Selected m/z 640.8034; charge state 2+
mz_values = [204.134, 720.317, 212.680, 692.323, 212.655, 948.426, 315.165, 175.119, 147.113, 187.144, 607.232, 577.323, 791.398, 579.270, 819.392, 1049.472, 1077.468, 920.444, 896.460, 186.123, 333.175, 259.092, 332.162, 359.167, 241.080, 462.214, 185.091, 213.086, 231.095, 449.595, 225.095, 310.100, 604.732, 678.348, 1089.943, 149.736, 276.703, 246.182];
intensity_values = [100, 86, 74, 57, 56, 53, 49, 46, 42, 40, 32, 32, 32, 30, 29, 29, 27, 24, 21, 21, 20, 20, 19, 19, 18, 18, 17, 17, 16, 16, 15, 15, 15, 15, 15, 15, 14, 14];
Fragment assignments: 147.113 y1 +K, 204.134 y2 +G, 333.175 y3 +E, 462.214 y4 +E, 819.392 b7, 948.426 b8 +E, 1077.468 b9 +E, 186.123 y2-H2O, 315.165 y3-H2O, 1049.472 a9
Peptide call: YYHRAGAEEGK
Confidence: good
Formula: C56H81N17O18; Intensity explained: 33%; Bonds covered: 4 of 10; From protein: Isoform 2 of Mitochondrial intermembrane space import and assembly protein 40 (CHCHD4, Q8N4Q1-2); Species: Homo sapiens; Measured neutral mass: 1279.592 Da; Residues the ladder does not order: Y1-A7

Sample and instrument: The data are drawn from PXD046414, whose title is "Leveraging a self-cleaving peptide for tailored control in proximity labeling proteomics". Source organism: Homo sapiens. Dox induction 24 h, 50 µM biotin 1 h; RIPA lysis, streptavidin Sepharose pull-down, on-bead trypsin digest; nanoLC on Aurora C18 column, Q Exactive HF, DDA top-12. Experimental condition: material: cells; extract: streptavidin pull-down of biotinylated proteins. Enzyme: trypsin. Measurements were performed with Q Exactive HF as the instrument. The software merged each recognised isotope cluster into one peak at charge 1.